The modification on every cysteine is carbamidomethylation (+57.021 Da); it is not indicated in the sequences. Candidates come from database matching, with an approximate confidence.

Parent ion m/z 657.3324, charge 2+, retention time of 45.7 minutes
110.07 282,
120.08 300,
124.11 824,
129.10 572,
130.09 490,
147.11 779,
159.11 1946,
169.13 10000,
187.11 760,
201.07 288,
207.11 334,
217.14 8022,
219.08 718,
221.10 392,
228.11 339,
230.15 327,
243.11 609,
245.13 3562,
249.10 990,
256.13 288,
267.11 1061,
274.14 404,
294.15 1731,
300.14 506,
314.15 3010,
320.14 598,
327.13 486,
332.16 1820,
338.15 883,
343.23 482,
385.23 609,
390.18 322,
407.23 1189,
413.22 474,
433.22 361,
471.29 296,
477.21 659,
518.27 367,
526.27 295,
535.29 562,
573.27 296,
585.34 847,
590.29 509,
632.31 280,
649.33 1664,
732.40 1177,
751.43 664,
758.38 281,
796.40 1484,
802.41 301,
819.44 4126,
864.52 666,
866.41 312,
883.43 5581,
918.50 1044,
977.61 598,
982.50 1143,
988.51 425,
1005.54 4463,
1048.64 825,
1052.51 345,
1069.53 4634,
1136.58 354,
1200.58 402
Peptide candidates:
  LMSVSFNQLM(ox)K (confidence 0.99)
Formula: C57H96N14O17S2
Calculated mass: 1312.6519 Da
Mass error: -1.3 ppm
Intensity explained: 73%
Bond coverage: 10 of 10
Stretches of unproven order: none
Fragment assignments:
- 147.11: y1
- 294.15: y2
- 407.23: y3
- 535.29: y4
- 649.33: y5
- 796.40: y6
- 883.43: y7
- 982.50: y8
- 1069.53: y9
- 1200.58: y10
- 245.13: b2
- 332.16: b3
- 518.27: b5
- 129.10: y1-H2O
- 130.09: y1-NH3
- 230.15: y2-CH4SO
- 343.23: y3-CH4SO
- 471.29: y4-CH4SO
- 585.34: y5-CH4SO
- 632.31: y5-NH3
- 732.40: y6-CH4SO
- 819.44: y7-CH4SO
- 866.41: y7-NH3
- 433.22: y7-H2O++
- 918.50: y8-CH4SO
- 1005.54: y9-CH4SO
- 1052.51: y9-NH3
- 526.27: y9-H2O++
- 1136.58: y10-CH4SO
- 314.15: b3-H2O
- 413.22: b4-H2O
- 217.14: a2
- 159.11: internal SV-CO
- 187.11: internal SV
- 201.07: internal MS-H2O
- 219.08: internal MS
- 243.11: internal NQ
- 256.13: internal SVS-H2O
- 274.14: internal SVS
- 390.18: internal FNQ
- 477.21: internal SFNQ
- 120.08: imm. F

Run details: The sample analysed here came from Homo sapiens. Peptide fragmentation: HCD.